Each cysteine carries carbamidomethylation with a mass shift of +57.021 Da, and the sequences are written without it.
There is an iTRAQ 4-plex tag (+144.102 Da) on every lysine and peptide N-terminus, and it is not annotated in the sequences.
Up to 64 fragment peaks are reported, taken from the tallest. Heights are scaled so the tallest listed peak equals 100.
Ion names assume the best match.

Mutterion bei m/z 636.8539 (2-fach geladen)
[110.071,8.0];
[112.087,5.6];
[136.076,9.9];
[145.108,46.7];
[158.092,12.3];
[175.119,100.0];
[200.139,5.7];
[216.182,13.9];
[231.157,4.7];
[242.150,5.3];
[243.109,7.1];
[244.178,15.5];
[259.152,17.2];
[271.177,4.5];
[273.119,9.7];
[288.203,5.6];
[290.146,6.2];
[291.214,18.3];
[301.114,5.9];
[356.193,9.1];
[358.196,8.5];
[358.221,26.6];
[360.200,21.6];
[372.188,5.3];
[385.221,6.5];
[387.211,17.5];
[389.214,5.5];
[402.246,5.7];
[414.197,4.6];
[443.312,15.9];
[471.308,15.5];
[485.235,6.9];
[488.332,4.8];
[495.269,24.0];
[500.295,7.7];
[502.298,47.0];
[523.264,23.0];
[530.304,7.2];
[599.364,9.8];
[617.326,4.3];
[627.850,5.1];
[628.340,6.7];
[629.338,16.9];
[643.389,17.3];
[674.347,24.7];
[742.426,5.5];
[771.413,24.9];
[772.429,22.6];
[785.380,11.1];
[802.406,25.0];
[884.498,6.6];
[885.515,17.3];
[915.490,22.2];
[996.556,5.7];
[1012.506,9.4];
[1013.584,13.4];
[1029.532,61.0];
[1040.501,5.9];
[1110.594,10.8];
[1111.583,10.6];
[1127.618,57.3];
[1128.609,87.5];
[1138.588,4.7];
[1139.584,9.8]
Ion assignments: y1 = 175.119 | y2 = 290.146 | y3 = 389.214 | y4 = 502.298 | y5 = 617.326 | y6 = 674.347 | y7 = 802.406 | y8 = 915.490 | y9 = 1029.532 | b1 = 244.178 | b2 = 358.221 | b3 = 471.308 | b4 = 599.364 | b6 = 771.413 | b7 = 884.498 | y1-NH3 = 158.092 | y2-NH3 = 273.119 | y3-NH3 = 372.188 | y7-NH3 = 785.380 | y9-NH3 = 1012.506 | a1 = 216.182 | a3 = 443.312 | precursor-H2O++ = 627.850 | precursor-NH3++ = 628.340 | int LQ = 242.150 | int QGD = 301.114 | int NLQ = 356.193 | int LQGD = 414.197 | imm(R-NH3) = 112.087 | tag ion = 145.108
Peptide matches: {"VNLQGDIVDR": 0.99}
Precursor error: -1.8 ppm
Intensity explained: 53%
Backbone bonds with an ion: 9 of 9
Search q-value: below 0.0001
From protein: Alpha-adducin (Add1, Q9QYC0)
Protein positions: 200-209
Taxon: Mus musculus
Precursor neutral mass: 1271.693 Da
Order not fixed by the main ion series: none

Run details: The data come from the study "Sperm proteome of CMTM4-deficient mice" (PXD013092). The sample comes from Mus musculus. The digestion used trypsin. Which instrument? Q Exactive.